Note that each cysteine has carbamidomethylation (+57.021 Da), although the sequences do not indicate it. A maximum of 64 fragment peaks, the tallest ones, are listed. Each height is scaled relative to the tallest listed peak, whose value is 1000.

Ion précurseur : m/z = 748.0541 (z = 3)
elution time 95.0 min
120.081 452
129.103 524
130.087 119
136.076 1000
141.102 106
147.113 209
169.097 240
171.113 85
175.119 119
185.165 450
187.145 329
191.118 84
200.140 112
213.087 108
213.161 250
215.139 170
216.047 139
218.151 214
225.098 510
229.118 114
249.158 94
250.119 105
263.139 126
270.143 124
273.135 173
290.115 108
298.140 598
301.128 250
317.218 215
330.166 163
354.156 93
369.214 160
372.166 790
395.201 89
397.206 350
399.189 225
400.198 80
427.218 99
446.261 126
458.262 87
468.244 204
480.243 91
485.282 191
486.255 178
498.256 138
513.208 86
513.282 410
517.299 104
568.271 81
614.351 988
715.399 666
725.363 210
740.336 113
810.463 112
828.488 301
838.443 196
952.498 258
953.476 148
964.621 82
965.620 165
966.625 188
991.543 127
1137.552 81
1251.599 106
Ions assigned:
- y1 +K, 147.113
- y2 +A, 218.151
- y3 +V, 317.218
- y4 +E, 446.261
- y5 +A, 517.299
- y6 +P, 614.351
- y7 +T, 715.399
- y8 +L, 828.488
- y9 +Y, 991.543
- b2 +LV, 213.161
- b4 +YH, 513.282
- b6 +PD, 725.363
- b7 +I, 838.443
- b8 +N, 952.498
- b10 +QG, 1137.552
- b11 +N, 1251.599
- y1-H2O, 129.103
- y1-NH3, 130.087
- y2-H2O, 200.140
- y8-H2O, 810.463
- a2, 185.165
- PA-CO internal, 141.102
- PA internal, 169.097
- VA internal, 171.113
- LT-CO internal, 187.145
- PD internal, 213.087
- LT internal, 215.139
- DI internal, 229.118
- VY internal, 263.139
- TPA internal, 270.143
- YH-CO internal, 273.135
- PAE internal, 298.140
- YH internal, 301.128
- PAEV internal, 397.206
- TPAE internal, 399.189
- VYH internal, 400.198
- PAEVA internal, 468.244
- YHPD internal, 513.208
- PDINQ internal, 568.271
- imm(Y), 136.076
Candidate: LVYHPDINQGNYLTPAEVAK
Match probability: 99%
Modified residues: none
Theoretical neutral mass: 2241.1430 Da
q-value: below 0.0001
From protein: Outer membrane protein assembly factor BamE (smpA, B4F062)
Location: 26-45
Measured neutral mass: 2241.140 Da
Order not shown by the fragments: L1-V2, Y3-H4, P5-D6, Q9-G10

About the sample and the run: Organisms in this study: Candida albicans and Proteus mirabilis HI4320. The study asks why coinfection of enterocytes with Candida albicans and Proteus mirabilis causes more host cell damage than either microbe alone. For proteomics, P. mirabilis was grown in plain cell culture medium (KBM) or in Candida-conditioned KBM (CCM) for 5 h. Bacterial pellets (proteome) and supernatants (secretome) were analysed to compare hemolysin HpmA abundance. Experimental condition: strain: HI4320; medium: KBM cell culture medium; treatment: none (unconditioned medium); time: 5 h. Enzyme: trypsin. Spectra from Q Exactive HF.